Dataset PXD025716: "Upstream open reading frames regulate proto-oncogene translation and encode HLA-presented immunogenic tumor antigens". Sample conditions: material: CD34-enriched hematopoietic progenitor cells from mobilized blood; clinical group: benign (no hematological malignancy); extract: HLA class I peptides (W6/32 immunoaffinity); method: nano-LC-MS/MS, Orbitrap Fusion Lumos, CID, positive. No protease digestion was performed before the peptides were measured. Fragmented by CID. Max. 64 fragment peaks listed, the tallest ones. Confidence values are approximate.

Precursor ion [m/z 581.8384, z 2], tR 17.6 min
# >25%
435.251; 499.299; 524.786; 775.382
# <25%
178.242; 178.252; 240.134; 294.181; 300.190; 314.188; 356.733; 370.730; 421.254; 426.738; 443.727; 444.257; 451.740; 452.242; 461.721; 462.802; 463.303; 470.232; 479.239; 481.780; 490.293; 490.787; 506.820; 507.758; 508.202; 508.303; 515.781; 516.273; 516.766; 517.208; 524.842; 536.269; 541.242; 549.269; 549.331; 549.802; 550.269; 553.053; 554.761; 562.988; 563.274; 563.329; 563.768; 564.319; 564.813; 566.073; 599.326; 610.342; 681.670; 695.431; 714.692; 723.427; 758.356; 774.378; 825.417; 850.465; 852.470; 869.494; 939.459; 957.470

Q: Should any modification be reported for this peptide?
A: No, there is none to report.

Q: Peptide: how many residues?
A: Number of residues: 9.

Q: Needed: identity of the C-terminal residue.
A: Residue: phenylalanine (F).

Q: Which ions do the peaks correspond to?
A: 499.299 -> b8 2+, 435.251 -> b7 2+, 852.470 -> b7-NH3, 490.787 -> b8-NH3 2+, 723.427 -> b6-NH3, 610.342 -> b5-NH3, 426.738 -> b7-NH3 2+, 370.730 -> b6 2+, 294.181 -> y2, 869.494 -> b7, 490.293 -> b8-H2O 2+, 850.465 -> y7, 314.188 -> b5 2+

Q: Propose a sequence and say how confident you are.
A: RRSQVIEKF, probability 99%

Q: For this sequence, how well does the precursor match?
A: Computed m/z 581.8382, giving +0.3 ppm error.